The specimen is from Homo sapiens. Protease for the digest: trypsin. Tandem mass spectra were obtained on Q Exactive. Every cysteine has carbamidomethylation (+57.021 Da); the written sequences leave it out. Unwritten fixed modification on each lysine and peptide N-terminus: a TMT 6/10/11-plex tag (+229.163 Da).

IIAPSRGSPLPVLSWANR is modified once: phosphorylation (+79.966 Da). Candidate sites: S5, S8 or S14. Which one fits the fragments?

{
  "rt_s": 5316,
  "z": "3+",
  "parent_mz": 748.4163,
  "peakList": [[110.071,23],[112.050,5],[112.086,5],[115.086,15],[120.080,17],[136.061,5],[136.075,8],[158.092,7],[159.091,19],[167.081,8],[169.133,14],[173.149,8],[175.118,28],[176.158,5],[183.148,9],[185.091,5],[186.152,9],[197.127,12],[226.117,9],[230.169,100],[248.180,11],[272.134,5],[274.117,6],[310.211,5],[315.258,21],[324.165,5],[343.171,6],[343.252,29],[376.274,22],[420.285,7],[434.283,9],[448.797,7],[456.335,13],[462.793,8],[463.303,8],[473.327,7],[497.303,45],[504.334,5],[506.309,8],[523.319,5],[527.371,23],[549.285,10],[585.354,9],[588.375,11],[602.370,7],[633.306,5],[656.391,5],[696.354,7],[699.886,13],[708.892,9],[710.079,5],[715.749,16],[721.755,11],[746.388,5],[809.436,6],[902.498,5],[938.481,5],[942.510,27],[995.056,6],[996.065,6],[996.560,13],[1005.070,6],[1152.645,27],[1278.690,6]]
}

The site turns out to be S8: IIAPSRGS(ph)PLPVLSWANR. With the modification on S8 there is a fit to b6^2+ at 434.283 and b7^2+ at 462.793; with it on S5 there is not. The assignment to S8 agrees with y5 at 633.306, b11^2+ at 699.886 and y10 at 1152.645, while the assignment to S14 does not.

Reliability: very strong, 99%
Ion assignments: 230.17 -> intact tag | 497.30 -> b8-H3PO4^2+ | 343.25 -> b1 | 175.12 -> y1 | 1152.65 -> y10 | 942.51 -> y8 | 527.37 -> b3 | 315.26 -> a1 | 159.09 -> Imm-W | 715.75 -> precursor-H3PO4^3+ | 169.13 -> internal-PV-CO | 699.89 -> b11^2+ | 456.34 -> b2 | 197.13 -> internal-PV | 434.28 -> b6^2+ | 167.08 -> internal-PS-H2O | 462.79 -> b7^2+ | 158.09 -> y1-NH3 | 602.37 -> b10-H3PO4^2+ | 1278.69 -> y12-H3PO4 | 343.17 -> y3-NH3 | 274.12 -> internal-SW | 633.31 -> y5 | 272.13 -> y2-NH3 | 746.39 -> y6 | 310.21 -> internal-LPV | 112.09 -> Imm-R-NH3 | 185.09 -> internal-PS